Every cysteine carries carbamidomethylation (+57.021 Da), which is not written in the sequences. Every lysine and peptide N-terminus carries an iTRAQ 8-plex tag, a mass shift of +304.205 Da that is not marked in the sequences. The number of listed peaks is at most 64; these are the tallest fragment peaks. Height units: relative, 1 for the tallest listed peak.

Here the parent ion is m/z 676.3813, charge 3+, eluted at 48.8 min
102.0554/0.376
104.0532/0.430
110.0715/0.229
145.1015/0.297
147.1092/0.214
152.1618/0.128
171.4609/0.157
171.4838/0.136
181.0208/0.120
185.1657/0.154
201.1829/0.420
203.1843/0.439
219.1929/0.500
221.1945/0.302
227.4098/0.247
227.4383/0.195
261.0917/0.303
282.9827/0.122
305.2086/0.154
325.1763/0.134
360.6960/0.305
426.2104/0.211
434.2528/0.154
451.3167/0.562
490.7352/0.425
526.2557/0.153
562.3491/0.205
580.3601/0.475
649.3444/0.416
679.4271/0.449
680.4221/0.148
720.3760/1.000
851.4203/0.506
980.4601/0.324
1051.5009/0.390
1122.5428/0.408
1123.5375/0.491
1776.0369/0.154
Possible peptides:
- TQDAMEAALLVEK - 99%
Mods: only the fixed ones | Calculated monoisotopic mass: 2026.1230 Da | Error: -0.5 ppm | Matched intensity: 54% | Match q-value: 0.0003
Assigned peaks:
102.0554/0.376 imm. E
104.0532/0.430 imm. M
110.0715/0.229 unassigned
145.1015/0.297 unassigned
147.1092/0.214 unassigned
152.1618/0.128 unassigned
171.4609/0.157 unassigned
171.4838/0.136 unassigned
181.0208/0.120 unassigned
185.1657/0.154 unassigned
201.1829/0.420 unassigned
203.1843/0.439 unassigned
219.1929/0.500 unassigned
221.1945/0.302 unassigned
227.4098/0.247 unassigned
227.4383/0.195 unassigned
261.0917/0.303 int(ME)
282.9827/0.122 unassigned
305.2086/0.154 unassigned
325.1763/0.134 unassigned
360.6960/0.305 unassigned
426.2104/0.211 unassigned
434.2528/0.154 unassigned
451.3167/0.562 y1
490.7352/0.425 unassigned
526.2557/0.153 unassigned
562.3491/0.205 y2-H2O
580.3601/0.475 y2
649.3444/0.416 b3
679.4271/0.449 y3
680.4221/0.148 unassigned
720.3760/1.000 b4
851.4203/0.506 b5
980.4601/0.324 b6
1051.5009/0.390 b7
1122.5428/0.408 b8
1123.5375/0.491 b8 13C
1776.0369/0.154 unassigned

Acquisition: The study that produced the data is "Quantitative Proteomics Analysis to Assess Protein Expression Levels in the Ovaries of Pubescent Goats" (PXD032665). The sample was obtained from Capra hircus. Experimental condition: strain: Anhui white goat; material: ovary; itraq mix: prepubertal and pubertal ovaries. Digestion of the proteins employed trypsin. Spectrometer: Q Exactive HF.